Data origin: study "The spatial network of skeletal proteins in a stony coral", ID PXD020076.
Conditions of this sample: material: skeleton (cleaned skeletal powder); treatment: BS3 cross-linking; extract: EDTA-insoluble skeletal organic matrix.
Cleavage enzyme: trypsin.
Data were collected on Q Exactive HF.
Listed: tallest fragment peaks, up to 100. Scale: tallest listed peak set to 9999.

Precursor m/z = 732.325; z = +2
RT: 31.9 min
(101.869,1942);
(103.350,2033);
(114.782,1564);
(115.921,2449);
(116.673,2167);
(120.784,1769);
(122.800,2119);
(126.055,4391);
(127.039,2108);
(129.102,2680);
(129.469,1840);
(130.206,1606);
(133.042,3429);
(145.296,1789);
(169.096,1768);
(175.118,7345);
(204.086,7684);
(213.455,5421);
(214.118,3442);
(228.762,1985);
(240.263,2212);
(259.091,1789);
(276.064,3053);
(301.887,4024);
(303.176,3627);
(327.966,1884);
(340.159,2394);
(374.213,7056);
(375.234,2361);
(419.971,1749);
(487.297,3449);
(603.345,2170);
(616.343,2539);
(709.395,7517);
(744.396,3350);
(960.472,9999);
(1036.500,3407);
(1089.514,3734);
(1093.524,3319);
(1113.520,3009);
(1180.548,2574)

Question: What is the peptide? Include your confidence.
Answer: VDC(+57.02)ESEQEIAQR
Estimated confidence: 99%

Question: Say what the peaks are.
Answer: imm. C(cam) = 133.042; y1 = 175.118; y2 = 303.176; y3 = 374.213; y4 = 487.297; y5 = 616.343; y6 = 744.396; y8 = 960.472; y9 = 1089.514

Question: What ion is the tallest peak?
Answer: m/z 960.472, ion y8, the last 8 residues (SEQEIAQR), charge 1+.

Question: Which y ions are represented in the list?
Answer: y1, y2, y3, y4, y5, y6, y8 and y9.